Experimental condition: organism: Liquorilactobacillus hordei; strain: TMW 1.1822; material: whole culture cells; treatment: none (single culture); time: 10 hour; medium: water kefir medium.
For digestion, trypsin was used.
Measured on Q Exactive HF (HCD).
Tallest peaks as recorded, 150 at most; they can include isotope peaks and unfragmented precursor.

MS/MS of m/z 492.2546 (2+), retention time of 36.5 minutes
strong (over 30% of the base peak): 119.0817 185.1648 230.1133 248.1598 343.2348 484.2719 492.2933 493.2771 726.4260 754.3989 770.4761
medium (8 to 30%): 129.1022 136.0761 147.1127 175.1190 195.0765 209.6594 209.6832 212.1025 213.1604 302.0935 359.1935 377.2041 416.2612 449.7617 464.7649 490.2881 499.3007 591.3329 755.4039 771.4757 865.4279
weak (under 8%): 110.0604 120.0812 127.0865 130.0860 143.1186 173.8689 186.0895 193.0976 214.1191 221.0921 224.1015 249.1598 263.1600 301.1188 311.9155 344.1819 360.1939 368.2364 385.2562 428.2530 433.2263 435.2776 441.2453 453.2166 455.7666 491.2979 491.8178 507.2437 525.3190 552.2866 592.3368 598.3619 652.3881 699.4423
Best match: TQYTIETK
Probability: 0.99
Competing matches: none
Modified residues: none; Mass error: -2.5 ppm; Intensity explained: 33%; Bond coverage: 6 of 7; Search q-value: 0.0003; Protein's organism: Liquorilactobacillus hordei
Fragment matches:
754.3989  y6
230.1133  b2
248.1598  y2
129.1022  y1-H2O
591.3329  y5
359.1935  y3-H2O
755.4039  y6 isotope
377.2041  y3
147.1127  y1
136.0761  imm Y
212.1025  b2-H2O
865.4279  y7-NH3
490.2881  y4
130.0860  y1-NH3
507.2437  internal YTIE
360.1939  y3-H2O isotope
592.3368  y5 isotope
344.1819  internal TIE